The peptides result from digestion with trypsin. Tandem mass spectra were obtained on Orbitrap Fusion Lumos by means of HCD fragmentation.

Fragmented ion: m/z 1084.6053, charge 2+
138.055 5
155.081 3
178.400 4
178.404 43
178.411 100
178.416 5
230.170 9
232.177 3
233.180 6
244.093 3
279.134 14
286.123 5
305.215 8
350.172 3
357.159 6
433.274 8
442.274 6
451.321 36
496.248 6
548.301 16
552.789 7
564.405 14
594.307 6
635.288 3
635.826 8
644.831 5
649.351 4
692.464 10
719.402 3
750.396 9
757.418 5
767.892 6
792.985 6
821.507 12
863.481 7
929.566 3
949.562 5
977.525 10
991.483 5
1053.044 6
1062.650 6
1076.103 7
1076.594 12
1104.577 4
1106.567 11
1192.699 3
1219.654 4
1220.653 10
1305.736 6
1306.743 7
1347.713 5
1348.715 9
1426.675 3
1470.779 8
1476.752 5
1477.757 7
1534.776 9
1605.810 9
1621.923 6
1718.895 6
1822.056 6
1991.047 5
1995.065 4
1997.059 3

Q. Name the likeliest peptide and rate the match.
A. [TMTpro]-QDTTLNELQEQLK[TMTpro]
Match probability: 0.99
Close rivals: none

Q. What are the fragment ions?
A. 305.215 = whole tag, 433.274 = b1, 451.321 = y1, 548.301 = b2, 564.405 = y2, 649.351 = b3, 692.464 = y3, 750.396 = b4, 821.507 = y4, 863.481 = b5, 949.562 = y5, 977.525 = b6, 1062.650 = y6, 1076.103 = prec-NH3^2+, 1106.567 = b7, 1219.654 = b8, 1305.736 = y8, 1306.743 = y8 isotope, 1347.713 = b9, 1476.752 = b10, 1477.757 = b10 isotope

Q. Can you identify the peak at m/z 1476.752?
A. m/z 1476.752 is labelled b10, which refers to the first 10 residues (QDTTLNELQE), charge 1+.

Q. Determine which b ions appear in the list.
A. b1, b2, b3, b4, b5, b6, b7, b8, b9 and b10.

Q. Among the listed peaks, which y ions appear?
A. y1, y2, y3, y4, y5, y6 and y8.